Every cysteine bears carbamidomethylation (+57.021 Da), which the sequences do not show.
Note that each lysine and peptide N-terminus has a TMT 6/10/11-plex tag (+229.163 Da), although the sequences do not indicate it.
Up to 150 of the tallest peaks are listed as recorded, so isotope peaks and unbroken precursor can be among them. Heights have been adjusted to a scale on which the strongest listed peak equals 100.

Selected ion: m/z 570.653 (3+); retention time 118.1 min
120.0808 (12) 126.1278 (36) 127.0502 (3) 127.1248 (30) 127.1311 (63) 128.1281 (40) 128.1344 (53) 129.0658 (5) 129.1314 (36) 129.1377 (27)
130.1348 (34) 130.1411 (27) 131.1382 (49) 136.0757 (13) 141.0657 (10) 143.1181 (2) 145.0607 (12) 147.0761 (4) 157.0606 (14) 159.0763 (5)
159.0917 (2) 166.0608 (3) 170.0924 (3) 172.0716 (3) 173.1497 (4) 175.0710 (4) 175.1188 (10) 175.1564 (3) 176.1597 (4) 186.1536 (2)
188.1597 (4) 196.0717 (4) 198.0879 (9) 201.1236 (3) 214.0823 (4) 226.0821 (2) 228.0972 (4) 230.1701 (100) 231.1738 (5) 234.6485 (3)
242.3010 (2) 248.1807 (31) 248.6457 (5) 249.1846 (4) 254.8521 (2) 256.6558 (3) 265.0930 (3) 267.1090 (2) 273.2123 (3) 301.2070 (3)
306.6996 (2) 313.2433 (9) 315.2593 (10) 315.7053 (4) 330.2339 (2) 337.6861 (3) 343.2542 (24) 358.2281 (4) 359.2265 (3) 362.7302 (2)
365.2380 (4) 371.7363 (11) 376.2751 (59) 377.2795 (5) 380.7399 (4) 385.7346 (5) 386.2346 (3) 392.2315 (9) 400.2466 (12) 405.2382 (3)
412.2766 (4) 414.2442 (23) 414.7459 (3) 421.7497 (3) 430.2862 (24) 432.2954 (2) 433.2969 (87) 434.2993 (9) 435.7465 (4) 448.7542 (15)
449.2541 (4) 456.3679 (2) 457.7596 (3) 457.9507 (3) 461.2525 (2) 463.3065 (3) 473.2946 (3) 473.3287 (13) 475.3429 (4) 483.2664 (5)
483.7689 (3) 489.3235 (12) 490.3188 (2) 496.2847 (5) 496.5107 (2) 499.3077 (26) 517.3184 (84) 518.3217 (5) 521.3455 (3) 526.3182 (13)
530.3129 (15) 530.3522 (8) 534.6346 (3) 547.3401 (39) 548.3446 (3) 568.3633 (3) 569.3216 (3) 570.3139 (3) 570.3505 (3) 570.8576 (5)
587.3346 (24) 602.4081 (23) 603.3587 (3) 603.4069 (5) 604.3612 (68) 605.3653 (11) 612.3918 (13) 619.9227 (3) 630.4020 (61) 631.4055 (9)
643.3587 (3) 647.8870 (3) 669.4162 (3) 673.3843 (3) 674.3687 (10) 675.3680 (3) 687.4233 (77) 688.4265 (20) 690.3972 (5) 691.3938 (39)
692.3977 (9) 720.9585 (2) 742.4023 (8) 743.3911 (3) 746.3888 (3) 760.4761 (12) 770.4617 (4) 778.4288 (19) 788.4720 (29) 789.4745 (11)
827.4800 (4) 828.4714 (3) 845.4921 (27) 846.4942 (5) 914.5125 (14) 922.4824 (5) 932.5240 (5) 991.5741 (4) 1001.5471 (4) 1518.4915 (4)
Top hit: LSSLGTGSSSGNGK
Match confidence: 99%
Alternatives: none in contention
Matched intensity: 78%
From protein: E2F-associated phosphoprotein (EAPP, Q56P03)
Location: 80-93
Precursor neutral mass: 1708.937 Da
Order not shown by the fragments: none
Ions assigned: reporter ion = 126.1278, int GS-H2O = 127.0502, reporter ion = 127.1248, reporter ion = 127.1311, reporter ion = 128.1281, reporter ion = 128.1344, reporter ion = 129.1314, reporter ion = 129.1377, reporter ion = 130.1348, reporter ion = 130.1411, reporter ion = 131.1382, int GT-H2O = 141.0657, int GS = 145.0607, int SS-CO = 147.0761, int SS-H2O = 157.0606, int GT = 159.0763, int GN = 172.0716, int SS = 175.0710, int SL = 201.1236, tag ion = 230.1701, tag ion isotope = 231.1738, a1 = 315.2593, y5-NH3++ = 337.6861, b1 = 343.2542, y1 = 376.2751, y1 isotope = 377.2795, b2-H2O = 412.2766, b2 = 430.2862, y2 = 433.2969, y2 isotope = 434.2993, a3 = 489.3235, b3-H2O = 499.3077, b3 = 517.3184, b3 isotope = 518.3217, y3-NH3 = 530.3129, y3 = 547.3401, y3 isotope = 548.3446, y4-NH3 = 587.3346, a4 = 602.4081, a4 isotope = 603.4069, y4 = 604.3612, y4 isotope = 605.3653, b4-H2O = 612.3918, b4 = 630.4020, b4 isotope = 631.4055, b5-H2O = 669.4162, y5-H2O = 673.3843, y5-NH3 = 674.3687, y5-NH3 isotope = 675.3680, b5 = 687.4233, b5 isotope = 688.4265, y5 = 691.3938, y5 isotope = 692.3977, a6 = 760.4761, b6-H2O = 770.4617, y6 = 778.4288, b6 = 788.4720, b6 isotope = 789.4745, b7-H2O = 827.4800, b7 = 845.4921, b7 isotope = 846.4942, b8-H2O = 914.5125, y8 = 922.4824, b8 = 932.5240, b9-H2O = 1001.5471

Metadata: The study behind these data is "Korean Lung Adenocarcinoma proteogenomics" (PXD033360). Organism of origin: Homo sapiens. The sample: material: lung tissue; clinical group: never-smoker lung adenocarcinoma without EGFR or ALK alteration; extract: tryptic peptides, high-pH reversed-phase fraction, global proteome; fraction: 15. The digesting enzyme was trypsin. The measurements used Q Exactive as the mass spectrometer and HCD for fragmentation.